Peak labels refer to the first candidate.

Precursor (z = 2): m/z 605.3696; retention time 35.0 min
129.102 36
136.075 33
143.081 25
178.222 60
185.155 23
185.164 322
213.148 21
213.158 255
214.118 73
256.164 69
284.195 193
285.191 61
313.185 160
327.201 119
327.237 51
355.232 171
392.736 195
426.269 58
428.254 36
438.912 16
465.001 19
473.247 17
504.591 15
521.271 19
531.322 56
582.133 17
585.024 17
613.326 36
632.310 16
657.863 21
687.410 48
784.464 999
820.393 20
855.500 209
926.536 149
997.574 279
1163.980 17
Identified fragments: AA internal = 143.081, a2+ = 185.164, b2+ = 213.158, AAA internal = 214.118, IAA internal = 256.164, b3+ = 284.195, IAAA internal = 327.201, a4+ = 327.237, b4+ = 355.232, y8++ = 392.736, b5+ = 426.269, y9++ = 428.254, y5+ = 531.322, y7+ = 687.410, y8+ = 784.464, y9+ = 855.500, y10+ = 926.536, y11+ = 997.574
Peptide: VIAAAPGVATALR
Conf.: confident
Not ruled out: none found
Mods: none; Elemental formula: C54H96N16O15; Calculated mass: 1208.7241 Da; Precursor error: +0.4 ppm; Matched intensity: 84%; Bond coverage: 6 of 12; Source protein: inositol-phosphate phosphatase (suhB, I7FCA6); Location: 261-273; Organism: Mycolicibacterium smegmatis; Precursor neutral mass: 1208.725 Da; Residues whose order the peaks leave open: V1-I2, G7-V8, A9-R13

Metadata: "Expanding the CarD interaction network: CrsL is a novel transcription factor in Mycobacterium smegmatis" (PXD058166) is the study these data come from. Biological source: Mycolicibacterium smegmatis. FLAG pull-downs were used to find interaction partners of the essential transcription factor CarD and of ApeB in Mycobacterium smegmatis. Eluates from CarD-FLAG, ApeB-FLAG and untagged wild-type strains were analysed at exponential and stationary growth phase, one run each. Sample conditions: material: cells; genotype: ApeB-FLAG; treatment: anhydrotetracycline induction; dose: 10 ng/mL anhydrotetracycline; time: stationary phase (24 h); medium: Middlebrook 7H9 with 0.2% glycerol and 0.05% Tween 80; extract: anti-FLAG immunoprecipitation eluate. The enzyme used for digestion was trypsin. How were the spectra acquired? On Orbitrap Fusion Lumos, using HCD.